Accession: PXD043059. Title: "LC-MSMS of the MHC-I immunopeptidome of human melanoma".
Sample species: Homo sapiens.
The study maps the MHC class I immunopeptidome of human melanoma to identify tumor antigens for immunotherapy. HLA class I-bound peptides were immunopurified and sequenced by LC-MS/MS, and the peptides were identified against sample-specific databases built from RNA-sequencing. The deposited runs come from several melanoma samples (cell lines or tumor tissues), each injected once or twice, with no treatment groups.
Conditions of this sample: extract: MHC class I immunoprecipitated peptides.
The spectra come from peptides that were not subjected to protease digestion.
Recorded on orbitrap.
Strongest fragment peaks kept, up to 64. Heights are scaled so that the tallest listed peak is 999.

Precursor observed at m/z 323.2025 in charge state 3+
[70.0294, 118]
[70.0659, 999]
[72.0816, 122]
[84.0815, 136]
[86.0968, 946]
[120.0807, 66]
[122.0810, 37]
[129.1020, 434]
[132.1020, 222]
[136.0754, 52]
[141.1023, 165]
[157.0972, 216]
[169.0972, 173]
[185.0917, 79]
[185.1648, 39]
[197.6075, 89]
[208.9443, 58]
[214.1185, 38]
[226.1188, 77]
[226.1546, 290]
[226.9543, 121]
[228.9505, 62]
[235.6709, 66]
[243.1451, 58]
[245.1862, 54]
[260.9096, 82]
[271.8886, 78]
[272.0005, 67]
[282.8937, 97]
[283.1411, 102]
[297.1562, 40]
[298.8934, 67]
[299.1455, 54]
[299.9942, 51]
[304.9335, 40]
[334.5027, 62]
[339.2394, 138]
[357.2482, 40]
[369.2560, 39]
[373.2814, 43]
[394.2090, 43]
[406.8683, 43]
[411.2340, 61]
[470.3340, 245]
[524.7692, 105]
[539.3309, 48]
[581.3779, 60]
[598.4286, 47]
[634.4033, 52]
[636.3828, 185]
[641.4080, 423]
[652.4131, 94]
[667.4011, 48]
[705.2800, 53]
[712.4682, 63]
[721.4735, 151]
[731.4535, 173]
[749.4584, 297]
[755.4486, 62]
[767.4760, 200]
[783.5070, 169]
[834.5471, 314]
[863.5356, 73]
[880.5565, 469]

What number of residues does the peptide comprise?
It contains 9 residues.

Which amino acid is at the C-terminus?
L/I = leucine or isoleucine.

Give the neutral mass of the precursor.
966.586 Da, the result of (m/z minus 1.00728) times 3.

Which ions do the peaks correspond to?
- 132.10: y1 +L
- 245.19: y2 +I
- 373.28: y3 +K
- 470.33: y4 +P
- 235.67: y4(2+)
- 598.43: y5 +K
- 712.47: y6 +N
- 783.51: y7 +A
- 880.56: y8 +P
- 185.09: b2 +SP
- 863.54: y8-NH3
- 157.10: a2
- 141.10: int PA-CO
- 169.10: int PA
- 226.15: int KP
- 243.15: int NK
- 283.14: int PAN
- 339.24: int PKI
- 411.23: int PANK
- 636.38: int PANKPK
- 70.07: Imm-P
- 84.08: Imm-K-NH3
- 86.10: Imm-L/I

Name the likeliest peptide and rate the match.
SPANKPKIL
Match probability: 99%

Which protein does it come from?
Rotatin (RTTN, Q86VV8), residues 2130 to 2138.

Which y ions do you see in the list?
y1, y2, y3, y4, y5, y6, y7 and y8.

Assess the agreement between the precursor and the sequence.
Error -0.6 ppm vs. calculated m/z 323.2027.